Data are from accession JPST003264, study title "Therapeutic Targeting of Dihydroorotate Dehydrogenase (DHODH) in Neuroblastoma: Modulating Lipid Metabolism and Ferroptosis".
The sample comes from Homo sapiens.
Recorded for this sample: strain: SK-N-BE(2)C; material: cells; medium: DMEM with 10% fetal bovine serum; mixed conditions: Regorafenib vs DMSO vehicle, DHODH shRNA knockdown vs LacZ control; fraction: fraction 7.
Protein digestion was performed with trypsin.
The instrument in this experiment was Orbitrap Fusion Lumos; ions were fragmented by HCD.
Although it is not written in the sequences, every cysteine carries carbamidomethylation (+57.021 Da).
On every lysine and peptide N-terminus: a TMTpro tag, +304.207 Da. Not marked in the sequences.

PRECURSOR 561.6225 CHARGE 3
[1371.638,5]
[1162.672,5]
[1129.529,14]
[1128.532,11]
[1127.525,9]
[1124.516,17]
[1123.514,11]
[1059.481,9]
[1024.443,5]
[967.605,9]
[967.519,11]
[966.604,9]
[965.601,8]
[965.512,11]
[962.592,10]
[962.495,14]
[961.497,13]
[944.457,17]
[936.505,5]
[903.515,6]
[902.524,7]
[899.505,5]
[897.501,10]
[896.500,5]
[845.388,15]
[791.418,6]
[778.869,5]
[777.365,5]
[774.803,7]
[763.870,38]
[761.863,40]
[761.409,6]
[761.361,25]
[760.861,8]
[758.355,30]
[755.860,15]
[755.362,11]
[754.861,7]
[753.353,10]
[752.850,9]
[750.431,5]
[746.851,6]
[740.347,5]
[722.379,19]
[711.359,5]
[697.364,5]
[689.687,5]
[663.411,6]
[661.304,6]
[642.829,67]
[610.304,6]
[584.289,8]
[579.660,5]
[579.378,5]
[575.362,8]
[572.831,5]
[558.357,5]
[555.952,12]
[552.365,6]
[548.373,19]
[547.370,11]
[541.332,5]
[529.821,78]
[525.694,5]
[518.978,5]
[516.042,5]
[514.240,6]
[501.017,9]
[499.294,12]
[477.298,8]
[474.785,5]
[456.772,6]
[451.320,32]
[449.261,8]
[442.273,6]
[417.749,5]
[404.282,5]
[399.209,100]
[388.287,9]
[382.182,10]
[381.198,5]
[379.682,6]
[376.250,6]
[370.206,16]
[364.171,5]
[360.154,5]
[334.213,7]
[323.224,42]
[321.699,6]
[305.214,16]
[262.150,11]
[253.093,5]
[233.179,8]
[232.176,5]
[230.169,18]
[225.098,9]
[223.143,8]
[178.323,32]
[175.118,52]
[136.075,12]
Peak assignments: 175.118: y1 +R, 262.150: y2 +S, 399.209: y3 +H, 514.240: y4 +D, 661.304: y5 +F, 758.355: y6 +P, 379.682: y6(2+), 845.388: y7 +S, 944.457: y8 +V, 1059.481: y9 +D, 370.206: b3(2+) +YRD, 642.829: b8(2+), 711.359: b9(2+) +H, 381.198: y3-H2O, 382.182: y3-NH3, 740.347: y6-H2O, 722.379: b3-NH3, 555.952: p-NH3(3+), 360.154: internal PFD, 136.075: imm Y, 305.214: tag ion
First choice: YRDVSPFDHSR
How sure: 0.99
Modified residues: only the fixed ones
Calculated mass: 1681.8497 Da
Precursor mass error: -2.4 ppm
Share of listed intensity explained: 33%
Bonds covered: 9 of 10
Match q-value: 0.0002
Protein's organism: Homo sapiens
Order not fixed by the main ion series: Y1-R2